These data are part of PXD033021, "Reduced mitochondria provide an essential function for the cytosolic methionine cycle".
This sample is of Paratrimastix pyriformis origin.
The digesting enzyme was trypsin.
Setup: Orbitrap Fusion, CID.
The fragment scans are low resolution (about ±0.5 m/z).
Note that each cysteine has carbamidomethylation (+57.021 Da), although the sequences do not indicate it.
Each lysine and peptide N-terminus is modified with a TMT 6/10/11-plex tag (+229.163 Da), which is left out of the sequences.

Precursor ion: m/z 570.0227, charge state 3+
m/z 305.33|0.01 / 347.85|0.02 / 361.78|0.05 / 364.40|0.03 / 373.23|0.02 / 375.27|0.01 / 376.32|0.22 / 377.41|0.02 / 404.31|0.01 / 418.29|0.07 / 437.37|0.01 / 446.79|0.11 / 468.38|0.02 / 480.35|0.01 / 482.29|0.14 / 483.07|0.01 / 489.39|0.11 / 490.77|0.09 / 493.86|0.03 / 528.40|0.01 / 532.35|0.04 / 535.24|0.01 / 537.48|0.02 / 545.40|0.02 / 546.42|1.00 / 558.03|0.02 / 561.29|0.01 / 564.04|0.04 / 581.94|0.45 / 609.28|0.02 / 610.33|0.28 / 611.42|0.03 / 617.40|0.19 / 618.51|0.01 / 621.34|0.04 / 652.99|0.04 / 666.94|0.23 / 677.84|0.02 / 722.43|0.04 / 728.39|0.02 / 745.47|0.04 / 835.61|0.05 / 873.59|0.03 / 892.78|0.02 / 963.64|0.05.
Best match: IHEILGAQAGLK
Match confidence: very high
Mods: only the fixed ones | Molecular formula: C72[13C]8H136N18[15N]2O20 | Mass error: +0.8 ppm | Matched intensity: 85% | Bond coverage: 9 of 11 | Neutral mass: 1707.046 Da
Fragment matches: b4++ 361.78, y1 376.32, y1 13C 377.41, b5++ 418.29, b6++ 446.79, b7++ 482.29, y2 489.39, y8++ 493.86, y3 546.42, b9++ 581.94, b3 609.28, b10++ 610.33, y4 617.40, y4 13C 618.51, b11++ 666.94, b4 722.43, y5-NH3 728.39, y5 745.47, b5 835.61, y7 873.59, b7 963.64